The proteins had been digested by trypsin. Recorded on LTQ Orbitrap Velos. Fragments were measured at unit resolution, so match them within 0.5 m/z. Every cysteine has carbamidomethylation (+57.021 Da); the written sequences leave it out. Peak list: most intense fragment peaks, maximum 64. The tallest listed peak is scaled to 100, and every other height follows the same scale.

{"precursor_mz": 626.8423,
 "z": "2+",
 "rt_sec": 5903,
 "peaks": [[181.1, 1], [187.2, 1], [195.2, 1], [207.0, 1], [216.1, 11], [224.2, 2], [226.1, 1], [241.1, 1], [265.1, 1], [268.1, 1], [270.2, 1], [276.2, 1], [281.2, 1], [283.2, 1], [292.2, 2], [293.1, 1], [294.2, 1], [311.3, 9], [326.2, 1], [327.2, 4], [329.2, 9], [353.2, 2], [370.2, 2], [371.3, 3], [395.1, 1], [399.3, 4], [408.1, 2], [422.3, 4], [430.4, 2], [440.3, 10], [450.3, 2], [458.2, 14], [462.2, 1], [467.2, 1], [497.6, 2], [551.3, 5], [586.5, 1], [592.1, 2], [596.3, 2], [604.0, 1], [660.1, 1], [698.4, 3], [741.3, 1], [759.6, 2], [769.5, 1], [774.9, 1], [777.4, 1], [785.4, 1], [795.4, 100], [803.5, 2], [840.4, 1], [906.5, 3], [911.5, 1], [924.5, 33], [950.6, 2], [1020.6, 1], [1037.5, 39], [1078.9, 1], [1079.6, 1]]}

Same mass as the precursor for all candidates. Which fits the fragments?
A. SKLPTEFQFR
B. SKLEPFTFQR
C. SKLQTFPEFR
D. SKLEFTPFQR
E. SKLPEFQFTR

B = SKLEPFTFQR.

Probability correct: 0.99
Peak annotations:
216.1: b2
311.3: b3-H2O
329.2: b3
440.3: b4-H2O
458.2: b4
551.3: y4
698.4: y5
795.4: y6
803.5: b7
906.5: y7-H2O
924.5: y7
1037.5: y8